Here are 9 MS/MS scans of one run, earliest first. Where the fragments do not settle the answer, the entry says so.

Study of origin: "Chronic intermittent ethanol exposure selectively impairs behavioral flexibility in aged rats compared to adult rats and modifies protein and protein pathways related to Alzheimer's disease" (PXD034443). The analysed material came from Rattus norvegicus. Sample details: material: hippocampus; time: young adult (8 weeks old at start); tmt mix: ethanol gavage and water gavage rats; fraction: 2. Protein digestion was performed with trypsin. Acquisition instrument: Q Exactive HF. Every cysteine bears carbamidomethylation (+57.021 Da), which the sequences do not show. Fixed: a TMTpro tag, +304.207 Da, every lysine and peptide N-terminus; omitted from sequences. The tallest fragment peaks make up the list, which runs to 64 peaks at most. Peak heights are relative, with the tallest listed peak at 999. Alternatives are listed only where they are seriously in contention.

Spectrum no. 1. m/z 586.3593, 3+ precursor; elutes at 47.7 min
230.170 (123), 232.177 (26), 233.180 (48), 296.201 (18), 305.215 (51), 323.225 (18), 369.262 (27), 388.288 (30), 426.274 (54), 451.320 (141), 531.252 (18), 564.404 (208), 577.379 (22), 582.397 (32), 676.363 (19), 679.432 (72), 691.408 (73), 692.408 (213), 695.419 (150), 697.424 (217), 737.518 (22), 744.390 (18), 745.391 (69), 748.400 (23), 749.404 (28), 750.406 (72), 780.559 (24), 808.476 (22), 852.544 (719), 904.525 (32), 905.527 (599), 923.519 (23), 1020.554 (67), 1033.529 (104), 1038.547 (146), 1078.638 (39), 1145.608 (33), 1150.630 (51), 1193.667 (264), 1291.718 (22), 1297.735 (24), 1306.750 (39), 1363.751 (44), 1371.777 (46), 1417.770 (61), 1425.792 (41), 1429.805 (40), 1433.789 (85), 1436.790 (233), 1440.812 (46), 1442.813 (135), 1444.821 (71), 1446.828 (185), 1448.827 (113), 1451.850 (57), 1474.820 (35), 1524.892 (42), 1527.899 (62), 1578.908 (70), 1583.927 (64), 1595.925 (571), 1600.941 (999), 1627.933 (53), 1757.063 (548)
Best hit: KDPEDIK
Confidence: very high
Runners-up: -
Modifications: only the fixed ones
Share of listed intensity explained: 37%
Cleavages seen: 6 of 6
From protein: Sorting nexin-15 (Snx15, Q4V896)
Peak annotations:
230.170 123 n/a
232.177 26 n/a
233.180 48 n/a
296.201 18 n/a
305.215 51 cleaved tag
323.225 18 n/a
369.262 27 b1(2+)
388.288 30 n/a
426.274 54 n/a
451.320 141 y1
531.252 18 n/a
564.404 208 y2
577.379 22 n/a
582.397 32 n/a
676.363 19 n/a
679.432 72 y3
691.408 73 n/a
692.408 213 n/a
695.419 150 n/a
697.424 217 n/a
737.518 22 b1
744.390 18 n/a
745.391 69 n/a
748.400 23 n/a
749.404 28 n/a
750.406 72 n/a
780.559 24 n/a
808.476 22 y4
852.544 719 b2
904.525 32 n/a
905.527 599 y5
923.519 23 n/a
1020.554 67 y6
1033.529 104 n/a
1038.547 146 n/a
1078.638 39 b4
1145.608 33 n/a
1150.630 51 n/a
1193.667 264 b5
1291.718 22 n/a
1297.735 24 n/a
1306.750 39 b6
1363.751 44 n/a
1371.777 46 n/a
1417.770 61 n/a
1425.792 41 n/a
1429.805 40 n/a
1433.789 85 n/a
1436.790 233 n/a
1440.812 46 n/a
1442.813 135 n/a
1444.821 71 n/a
1446.828 185 n/a
1448.827 113 n/a
1451.850 57 n/a
1474.820 35 n/a
1524.892 42 n/a
1527.899 62 n/a
1578.908 70 n/a
1583.927 64 n/a
1595.925 571 n/a
1600.941 999 n/a
1627.933 53 n/a
1757.063 548 precursor

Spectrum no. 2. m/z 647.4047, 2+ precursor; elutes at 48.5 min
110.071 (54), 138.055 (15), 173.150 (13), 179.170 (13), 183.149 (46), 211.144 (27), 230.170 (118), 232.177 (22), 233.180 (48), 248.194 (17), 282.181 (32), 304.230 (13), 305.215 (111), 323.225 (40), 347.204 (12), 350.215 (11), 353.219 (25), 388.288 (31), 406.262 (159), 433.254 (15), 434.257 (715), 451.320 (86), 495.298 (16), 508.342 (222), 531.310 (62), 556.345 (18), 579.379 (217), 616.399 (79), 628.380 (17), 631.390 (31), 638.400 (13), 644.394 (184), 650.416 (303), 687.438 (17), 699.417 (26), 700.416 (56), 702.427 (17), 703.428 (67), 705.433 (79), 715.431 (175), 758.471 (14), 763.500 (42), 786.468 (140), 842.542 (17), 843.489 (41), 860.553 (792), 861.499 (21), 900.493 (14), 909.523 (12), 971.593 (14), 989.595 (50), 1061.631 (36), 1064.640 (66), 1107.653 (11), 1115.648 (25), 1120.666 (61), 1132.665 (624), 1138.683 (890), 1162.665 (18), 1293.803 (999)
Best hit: EPIAAGK
Confidence: moderate
Runners-up: EPLAAGK [very low]
Leucine and isoleucine cannot be told apart here.
Peak annotations (first sequence):
110.071 54 n/a
138.055 15 n/a
173.150 13 n/a
179.170 13 n/a
183.149 46 int PI-28
211.144 27 int PI
230.170 118 n/a
232.177 22 n/a
233.180 48 n/a
248.194 17 n/a
282.181 32 int PIA
304.230 13 n/a
305.215 111 cleaved tag
323.225 40 n/a
347.204 12 n/a
350.215 11 n/a
353.219 25 int PIAA
388.288 31 n/a
406.262 159 a1
433.254 15 n/a
434.257 715 b1
451.320 86 y1
495.298 16 n/a
508.342 222 y2
531.310 62 b2
556.345 18 n/a
579.379 217 y3
616.399 79 a3
628.380 17 n/a
631.390 31 n/a
638.400 13 precursor-18(2+)
644.394 184 b3
650.416 303 y4
687.438 17 a4
699.417 26 n/a
700.416 56 n/a
702.427 17 n/a
703.428 67 n/a
705.433 79 n/a
715.431 175 b4
758.471 14 a5
763.500 42 y5
786.468 140 b5
842.542 17 n/a
843.489 41 b6
860.553 792 y6
861.499 21 n/a
900.493 14 n/a
909.523 12 n/a
971.593 14 n/a
989.595 50 n/a
1061.631 36 n/a
1064.640 66 n/a
1107.653 11 n/a
1115.648 25 n/a
1120.666 61 n/a
1132.665 624 n/a
1138.683 890 n/a
1162.665 18 n/a
1293.803 999 precursor

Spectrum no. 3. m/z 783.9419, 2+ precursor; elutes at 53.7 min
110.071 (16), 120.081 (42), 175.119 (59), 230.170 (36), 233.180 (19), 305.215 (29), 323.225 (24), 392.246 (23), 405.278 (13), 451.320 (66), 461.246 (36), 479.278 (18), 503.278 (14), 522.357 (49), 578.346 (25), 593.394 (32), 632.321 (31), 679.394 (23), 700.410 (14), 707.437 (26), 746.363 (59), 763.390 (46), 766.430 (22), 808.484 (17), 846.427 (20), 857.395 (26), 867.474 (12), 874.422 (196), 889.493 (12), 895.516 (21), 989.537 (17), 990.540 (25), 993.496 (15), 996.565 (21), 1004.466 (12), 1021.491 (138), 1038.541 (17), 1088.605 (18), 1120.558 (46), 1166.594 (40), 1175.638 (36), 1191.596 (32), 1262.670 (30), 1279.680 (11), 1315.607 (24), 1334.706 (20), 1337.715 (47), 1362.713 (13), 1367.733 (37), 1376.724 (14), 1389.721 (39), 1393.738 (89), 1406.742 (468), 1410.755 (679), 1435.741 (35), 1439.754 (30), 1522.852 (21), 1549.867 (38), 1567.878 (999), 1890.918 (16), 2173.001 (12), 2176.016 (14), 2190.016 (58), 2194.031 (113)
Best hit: SSVTSTGNQLLR
Confidence: high
Runners-up: -
Modifications: only the fixed ones
Share of listed intensity explained: 9%
Cleavages seen: 10 of 11
Peak annotations:
110.071 16 n/a
120.081 42 n/a
175.119 59 y1
230.170 36 n/a
233.180 19 n/a
305.215 29 cleaved tag
323.225 24 n/a
392.246 23 b1
405.278 13 n/a
451.320 66 n/a
461.246 36 n/a
479.278 18 b2
503.278 14 n/a
522.357 49 n/a
578.346 25 b3
593.394 32 n/a
632.321 31 n/a
679.394 23 b4
700.410 14 y6
707.437 26 n/a
746.363 59 n/a
763.390 46 n/a
766.430 22 b5
808.484 17 n/a
846.427 20 n/a
857.395 26 n/a
867.474 12 b6
874.422 196 n/a
889.493 12 n/a
895.516 21 n/a
989.537 17 y9
990.540 25 n/a
993.496 15 n/a
996.565 21 n/a
1004.466 12 n/a
1021.491 138 n/a
1038.541 17 b8
1088.605 18 y10
1120.558 46 n/a
1166.594 40 b9
1175.638 36 y11
1191.596 32 n/a
1262.670 30 n/a
1279.680 11 b10
1315.607 24 n/a
1334.706 20 n/a
1337.715 47 n/a
1362.713 13 n/a
1367.733 37 n/a
1376.724 14 n/a
1389.721 39 n/a
1393.738 89 n/a
1406.742 468 n/a
1410.755 679 n/a
1435.741 35 n/a
1439.754 30 n/a
1522.852 21 n/a
1549.867 38 n/a
1567.878 999 n/a
1890.918 16 n/a
2173.001 12 n/a
2176.016 14 n/a
2190.016 58 n/a
2194.031 113 n/a

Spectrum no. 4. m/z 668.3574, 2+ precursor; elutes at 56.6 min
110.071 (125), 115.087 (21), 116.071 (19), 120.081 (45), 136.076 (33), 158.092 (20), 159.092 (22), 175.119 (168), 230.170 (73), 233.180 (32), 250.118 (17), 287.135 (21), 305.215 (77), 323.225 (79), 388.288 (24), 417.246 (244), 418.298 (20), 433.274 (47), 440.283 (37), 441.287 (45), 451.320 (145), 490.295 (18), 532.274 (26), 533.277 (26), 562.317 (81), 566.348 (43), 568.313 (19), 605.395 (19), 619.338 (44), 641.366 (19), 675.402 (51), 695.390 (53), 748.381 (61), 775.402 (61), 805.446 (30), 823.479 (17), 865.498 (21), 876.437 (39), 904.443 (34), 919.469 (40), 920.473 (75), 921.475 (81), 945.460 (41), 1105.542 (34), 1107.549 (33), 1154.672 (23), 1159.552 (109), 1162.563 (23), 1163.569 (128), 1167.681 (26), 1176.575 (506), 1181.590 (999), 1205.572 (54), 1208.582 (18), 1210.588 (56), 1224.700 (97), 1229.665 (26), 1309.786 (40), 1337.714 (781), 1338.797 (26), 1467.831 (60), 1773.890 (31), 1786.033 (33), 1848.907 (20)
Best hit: QELEDLER
Confidence: high
Runners-up: -
Modifications: only the fixed ones
Share of listed intensity explained: 14%
Cleavages seen: 6 of 7
Peak annotations:
110.071 125 n/a
115.087 21 n/a
116.071 19 n/a
120.081 45 n/a
136.076 33 n/a
158.092 20 y1-17
159.092 22 n/a
175.119 168 y1
230.170 73 n/a
233.180 32 n/a
250.118 17 n/a
287.135 21 y2-17
305.215 77 cleaved tag
323.225 79 n/a
388.288 24 n/a
417.246 244 y3
418.298 20 n/a
433.274 47 b1
440.283 37 n/a
441.287 45 n/a
451.320 145 n/a
490.295 18 n/a
532.274 26 y4
533.277 26 n/a
562.317 81 b2
566.348 43 n/a
568.313 19 n/a
605.395 19 n/a
619.338 44 n/a
641.366 19 n/a
675.402 51 b3
695.390 53 n/a
748.381 61 n/a
775.402 61 n/a
805.446 30 n/a
823.479 17 n/a
865.498 21 n/a
876.437 39 n/a
904.443 34 n/a
919.469 40 b5
920.473 75 n/a
921.475 81 n/a
945.460 41 n/a
1105.542 34 n/a
1107.549 33 n/a
1154.672 23 n/a
1159.552 109 n/a
1162.563 23 n/a
1163.569 128 n/a
1167.681 26 n/a
1176.575 506 n/a
1181.590 999 n/a
1205.572 54 n/a
1208.582 18 n/a
1210.588 56 n/a
1224.700 97 n/a
1229.665 26 n/a
1309.786 40 n/a
1337.714 781 n/a
1338.797 26 n/a
1467.831 60 n/a
1773.890 31 n/a
1786.033 33 n/a
1848.907 20 n/a

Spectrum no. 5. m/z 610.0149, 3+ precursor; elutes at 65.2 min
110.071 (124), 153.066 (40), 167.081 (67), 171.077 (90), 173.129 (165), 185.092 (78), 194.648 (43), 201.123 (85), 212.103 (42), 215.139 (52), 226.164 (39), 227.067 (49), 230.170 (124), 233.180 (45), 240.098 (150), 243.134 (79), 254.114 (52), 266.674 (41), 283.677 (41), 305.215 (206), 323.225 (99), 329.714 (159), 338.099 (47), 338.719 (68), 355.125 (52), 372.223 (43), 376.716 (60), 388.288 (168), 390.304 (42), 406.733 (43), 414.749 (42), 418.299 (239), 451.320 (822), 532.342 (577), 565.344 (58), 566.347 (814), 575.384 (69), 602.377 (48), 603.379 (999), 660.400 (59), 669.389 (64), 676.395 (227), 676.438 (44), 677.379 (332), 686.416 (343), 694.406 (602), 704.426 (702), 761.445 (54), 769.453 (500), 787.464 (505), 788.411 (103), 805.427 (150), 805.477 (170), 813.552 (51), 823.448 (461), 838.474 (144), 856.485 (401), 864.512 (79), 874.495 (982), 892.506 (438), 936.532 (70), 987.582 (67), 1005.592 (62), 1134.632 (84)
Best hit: LNATTSLEQDK
Confidence: very high
Runners-up: -
Modifications: only the fixed ones
Share of listed intensity explained: 73%
Cleavages seen: 10 of 10
From protein: Wolframin ER transmembrane glycoprotein (Wfs1, E9PT53)
Peak annotations:
110.071 124 n/a
153.066 40 n/a
167.081 67 n/a
171.077 90 n/a
173.129 165 int SL-28
185.092 78 n/a
194.648 43 n/a
201.123 85 int SL
212.103 42 n/a
215.139 52 int LE-28
226.164 39 y1(2+)
227.067 49 n/a
230.170 124 n/a
233.180 45 n/a
240.098 150 n/a
243.134 79 int LE
254.114 52 n/a
266.674 41 n/a
283.677 41 y2(2+)
305.215 206 cleaved tag
323.225 99 n/a
329.714 159 n/a
338.099 47 n/a
338.719 68 n/a
355.125 52 n/a
372.223 43 n/a
376.716 60 n/a
388.288 168 n/a
390.304 42 a1
406.733 43 n/a
414.749 42 n/a
418.299 239 b1
451.320 822 y1
532.342 577 b2
565.344 58 n/a
566.347 814 y2
575.384 69 a3
602.377 48 n/a
603.379 999 b3
660.400 59 n/a
669.389 64 n/a
676.395 227 y3-18
676.438 44 n/a
677.379 332 y3-17
686.416 343 b4-18
694.406 602 y3
704.426 702 b4
761.445 54 n/a
769.453 500 n/a
787.464 505 b5-18
788.411 103 n/a
805.427 150 n/a
805.477 170 b5
813.552 51 n/a
823.448 461 y4
838.474 144 n/a
856.485 401 n/a
864.512 79 a6
874.495 982 b6-18
892.506 438 b6
936.532 70 y5
987.582 67 b7-18
1005.592 62 b7
1134.632 84 b8

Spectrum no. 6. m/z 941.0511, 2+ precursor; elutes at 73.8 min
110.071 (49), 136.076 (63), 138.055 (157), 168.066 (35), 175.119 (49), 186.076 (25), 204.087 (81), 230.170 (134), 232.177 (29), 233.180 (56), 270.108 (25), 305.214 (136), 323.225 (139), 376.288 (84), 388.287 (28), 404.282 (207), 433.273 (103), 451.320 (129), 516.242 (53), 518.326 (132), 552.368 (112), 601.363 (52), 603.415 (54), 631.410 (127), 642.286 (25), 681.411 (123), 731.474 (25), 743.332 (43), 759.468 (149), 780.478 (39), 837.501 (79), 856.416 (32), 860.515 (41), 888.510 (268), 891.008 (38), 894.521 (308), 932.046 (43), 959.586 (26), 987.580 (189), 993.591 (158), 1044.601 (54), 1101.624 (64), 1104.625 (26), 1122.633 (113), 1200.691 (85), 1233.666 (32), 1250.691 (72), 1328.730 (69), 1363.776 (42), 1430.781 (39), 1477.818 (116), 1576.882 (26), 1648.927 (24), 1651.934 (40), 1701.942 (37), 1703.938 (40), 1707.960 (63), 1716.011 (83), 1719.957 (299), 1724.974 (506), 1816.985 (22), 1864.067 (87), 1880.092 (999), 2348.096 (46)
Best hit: VNLQEVGGVETK
Confidence: very high
Runners-up: -
Modifications: only the fixed ones
Share of listed intensity explained: 46%
Cleavages seen: 11 of 11
From protein: Sorting nexin 25 (Snx25, A0A8I5ZS17)
Peak annotations:
110.071 49 n/a
136.076 63 n/a
138.055 157 n/a
168.066 35 n/a
175.119 49 n/a
186.076 25 n/a
204.087 81 n/a
230.170 134 n/a
232.177 29 n/a
233.180 56 n/a
270.108 25 n/a
305.214 136 cleaved tag
323.225 139 n/a
376.288 84 a1
388.287 28 n/a
404.282 207 b1
433.273 103 n/a
451.320 129 y1
516.242 53 n/a
518.326 132 b2
552.368 112 y2
601.363 52 n/a
603.415 54 a3
631.410 127 b3
642.286 25 n/a
681.411 123 y3
731.474 25 a4
743.332 43 n/a
759.468 149 b4
780.478 39 y4
837.501 79 y5
856.416 32 n/a
860.515 41 a5
888.510 268 b5
891.008 38 n/a
894.521 308 y6
932.046 43 precursor-18(2+)
959.586 26 a6
987.580 189 b6
993.591 158 y7
1044.601 54 b7
1101.624 64 b8
1104.625 26 y8-18
1122.633 113 y8
1200.691 85 b9
1233.666 32 y9-17
1250.691 72 y9
1328.730 69 n/a
1363.776 42 y10
1430.781 39 b11
1477.818 116 y11
1576.882 26 n/a
1648.927 24 n/a
1651.934 40 n/a
1701.942 37 n/a
1703.938 40 n/a
1707.960 63 n/a
1716.011 83 n/a
1719.957 299 n/a
1724.974 506 n/a
1816.985 22 n/a
1864.067 87 n/a
1880.092 999 n/a
2348.096 46 n/a

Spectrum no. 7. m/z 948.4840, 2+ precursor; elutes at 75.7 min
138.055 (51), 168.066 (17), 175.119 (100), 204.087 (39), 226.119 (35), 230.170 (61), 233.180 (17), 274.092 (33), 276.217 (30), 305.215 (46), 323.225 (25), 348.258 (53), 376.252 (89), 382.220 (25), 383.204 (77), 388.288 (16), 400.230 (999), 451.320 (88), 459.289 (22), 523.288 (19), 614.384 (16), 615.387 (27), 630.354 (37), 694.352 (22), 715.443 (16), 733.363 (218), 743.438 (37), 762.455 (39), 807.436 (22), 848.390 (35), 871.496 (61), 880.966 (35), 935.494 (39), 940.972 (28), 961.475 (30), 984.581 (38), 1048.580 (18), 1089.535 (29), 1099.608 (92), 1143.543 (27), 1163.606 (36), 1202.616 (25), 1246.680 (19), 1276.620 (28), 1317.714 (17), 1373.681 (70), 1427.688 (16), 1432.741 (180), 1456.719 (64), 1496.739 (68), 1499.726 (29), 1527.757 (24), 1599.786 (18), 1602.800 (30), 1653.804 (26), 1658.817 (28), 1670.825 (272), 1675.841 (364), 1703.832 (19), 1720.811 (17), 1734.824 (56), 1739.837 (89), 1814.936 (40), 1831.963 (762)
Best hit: AM[Oxidation]GNLQIDFADPQR
Confidence: very high
Runners-up: -
Modifications: oxidation on M2
Share of listed intensity explained: 52%
Cleavages seen: 9 of 13
From protein: Guanine nucleotide-binding protein G(i) subunit alpha-2 (Gnai2, P04897)
Peak annotations:
138.055 51 n/a
168.066 17 n/a
175.119 100 y1
204.087 39 n/a
226.119 35 n/a
230.170 61 n/a
233.180 17 n/a
274.092 33 n/a
276.217 30 n/a
305.215 46 cleaved tag
323.225 25 n/a
348.258 53 a1
376.252 89 b1
382.220 25 y3-18
383.204 77 y3-17
388.288 16 n/a
400.230 999 y3
451.320 88 n/a
459.289 22 b2-64
523.288 19 b2
614.384 16 n/a
615.387 27 n/a
630.354 37 b4-64
694.352 22 b4
715.443 16 n/a
733.363 218 y6
743.438 37 b5-64
762.455 39 n/a
807.436 22 b5
848.390 35 y7
871.496 61 b6-64
880.966 35 n/a
935.494 39 b6
940.972 28 n/a
961.475 30 y8
984.581 38 b7-64
1048.580 18 b7
1089.535 29 y9
1099.608 92 b8-64
1143.543 27 n/a
1163.606 36 b8
1202.616 25 y10
1246.680 19 b9-64
1276.620 28 n/a
1317.714 17 b10-64
1373.681 70 y12
1427.688 16 n/a
1432.741 180 b11-64
1456.719 64 y13-64
1496.739 68 b11
1499.726 29 n/a
1527.757 24 n/a
1599.786 18 n/a
1602.800 30 n/a
1653.804 26 n/a
1658.817 28 n/a
1670.825 272 n/a
1675.841 364 n/a
1703.832 19 b13-18
1720.811 17 n/a
1734.824 56 n/a
1739.837 89 n/a
1814.936 40 n/a
1831.963 762 n/a

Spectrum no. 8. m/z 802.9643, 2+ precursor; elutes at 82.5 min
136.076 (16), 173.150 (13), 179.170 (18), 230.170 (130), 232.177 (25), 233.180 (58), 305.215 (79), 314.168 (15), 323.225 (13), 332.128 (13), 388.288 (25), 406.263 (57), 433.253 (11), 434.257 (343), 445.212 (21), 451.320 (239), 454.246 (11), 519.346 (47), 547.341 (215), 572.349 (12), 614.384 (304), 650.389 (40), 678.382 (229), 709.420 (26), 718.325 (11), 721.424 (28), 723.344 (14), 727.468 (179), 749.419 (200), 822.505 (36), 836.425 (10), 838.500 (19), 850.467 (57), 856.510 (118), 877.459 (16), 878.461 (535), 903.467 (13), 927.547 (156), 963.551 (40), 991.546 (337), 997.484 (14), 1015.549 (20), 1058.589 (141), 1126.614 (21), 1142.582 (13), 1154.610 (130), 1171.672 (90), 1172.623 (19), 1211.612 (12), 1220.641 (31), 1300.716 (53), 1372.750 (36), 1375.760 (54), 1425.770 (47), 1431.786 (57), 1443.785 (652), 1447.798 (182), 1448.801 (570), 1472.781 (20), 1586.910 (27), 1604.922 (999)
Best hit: EIMAEIYK
Confidence: very high
Runners-up: -
Modifications: only the fixed ones
Share of listed intensity explained: 67%
Cleavages seen: 7 of 7
From protein: Cathepsin B (Ctsb, P00787)
Peak annotations:
136.076 16 imm(Y)
173.150 13 n/a
179.170 18 n/a
230.170 130 n/a
232.177 25 n/a
233.180 58 n/a
305.215 79 cleaved tag
314.168 15 int AEI
323.225 13 n/a
332.128 13 int MAE
388.288 25 n/a
406.263 57 a1
433.253 11 n/a
434.257 343 b1
445.212 21 int IMAE
451.320 239 y1
454.246 11 n/a
519.346 47 a2
547.341 215 b2
572.349 12 n/a
614.384 304 y2
650.389 40 a3
678.382 229 b3
709.420 26 n/a
718.325 11 n/a
721.424 28 a4
723.344 14 n/a
727.468 179 y3
749.419 200 b4
822.505 36 n/a
836.425 10 n/a
838.500 19 y4-18
850.467 57 a5
856.510 118 y4
877.459 16 n/a
878.461 535 b5
903.467 13 n/a
927.547 156 y5
963.551 40 a6
991.546 337 b6
997.484 14 n/a
1015.549 20 n/a
1058.589 141 y6
1126.614 21 a7
1142.582 13 n/a
1154.610 130 b7
1171.672 90 y7
1172.623 19 n/a
1211.612 12 n/a
1220.641 31 n/a
1300.716 53 n/a
1372.750 36 n/a
1375.760 54 n/a
1425.770 47 n/a
1431.786 57 n/a
1443.785 652 n/a
1447.798 182 n/a
1448.801 570 n/a
1472.781 20 n/a
1586.910 27 n/a
1604.922 999 precursor

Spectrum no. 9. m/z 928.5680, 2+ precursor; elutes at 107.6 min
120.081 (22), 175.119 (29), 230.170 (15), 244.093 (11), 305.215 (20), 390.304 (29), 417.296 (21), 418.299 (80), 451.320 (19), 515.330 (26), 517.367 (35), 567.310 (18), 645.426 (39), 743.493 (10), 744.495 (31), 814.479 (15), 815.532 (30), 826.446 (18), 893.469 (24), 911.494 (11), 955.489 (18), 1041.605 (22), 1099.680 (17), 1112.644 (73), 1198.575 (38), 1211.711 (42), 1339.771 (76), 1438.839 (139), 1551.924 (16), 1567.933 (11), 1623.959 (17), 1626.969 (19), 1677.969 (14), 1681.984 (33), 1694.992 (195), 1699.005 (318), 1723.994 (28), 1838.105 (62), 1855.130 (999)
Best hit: IVQVALNGLENILR
Confidence: very high
Runners-up: -
Modifications: only the fixed ones
Share of listed intensity explained: 27%
Cleavages seen: 9 of 13
Peak annotations:
120.081 22 n/a
175.119 29 y1
230.170 15 n/a
244.093 11 n/a
305.215 20 cleaved tag
390.304 29 a1
417.296 21 n/a
418.299 80 b1
451.320 19 n/a
515.330 26 y4
517.367 35 b2
567.310 18 n/a
645.426 39 b3
743.493 10 n/a
744.495 31 b4
814.479 15 y7
815.532 30 b5
826.446 18 n/a
893.469 24 n/a
911.494 11 y8-17
955.489 18 n/a
1041.605 22 y9
1099.680 17 b8
1112.644 73 y10
1198.575 38 n/a
1211.711 42 y11
1339.771 76 y12
1438.839 139 y13
1551.924 16 n/a
1567.933 11 n/a
1623.959 17 n/a
1626.969 19 n/a
1677.969 14 n/a
1681.984 33 n/a
1694.992 195 n/a
1699.005 318 n/a
1723.994 28 n/a
1838.105 62 n/a
1855.130 999 n/a